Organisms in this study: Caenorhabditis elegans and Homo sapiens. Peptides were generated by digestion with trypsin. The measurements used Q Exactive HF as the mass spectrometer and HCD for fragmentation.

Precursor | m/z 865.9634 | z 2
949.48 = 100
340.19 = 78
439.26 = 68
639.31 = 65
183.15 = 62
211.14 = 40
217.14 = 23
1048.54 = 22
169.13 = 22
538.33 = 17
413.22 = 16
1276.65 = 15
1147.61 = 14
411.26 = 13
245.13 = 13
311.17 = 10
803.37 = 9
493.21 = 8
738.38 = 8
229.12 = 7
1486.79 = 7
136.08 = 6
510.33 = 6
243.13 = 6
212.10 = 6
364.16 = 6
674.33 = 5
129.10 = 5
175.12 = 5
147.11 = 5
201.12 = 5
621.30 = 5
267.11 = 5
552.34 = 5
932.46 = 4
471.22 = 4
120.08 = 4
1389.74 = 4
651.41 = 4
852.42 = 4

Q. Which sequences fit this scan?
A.
#1 LMPIEVVPNVPEHEK | firm, 99%

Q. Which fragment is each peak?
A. y1 at 147.11 | y3 at 413.22 | y5 at 639.31 | y6 at 738.38 | y7 at 852.42 | y8 at 949.48 | y9 at 1048.54 | y10 at 1147.61 | y11 at 1276.65 | y12 at 1389.74 | y13 at 1486.79 | b2 at 245.13 | y1-H2O at 129.10 | y5-H2O at 621.30 | y8-NH3 at 932.46 | a2 at 217.14 | int PI-CO at 183.15 | int EV-CO at 201.12 | int PI at 211.14 | int PN at 212.10 | int EV at 229.12 | int IE at 243.13 | int EH at 267.11 | int VPN at 311.17 | int PIE at 340.19 | int PEH at 364.16 | int PIEV at 439.26 | int PEHE at 493.21 | int PIEVV at 538.33

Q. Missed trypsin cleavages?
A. Count: 0.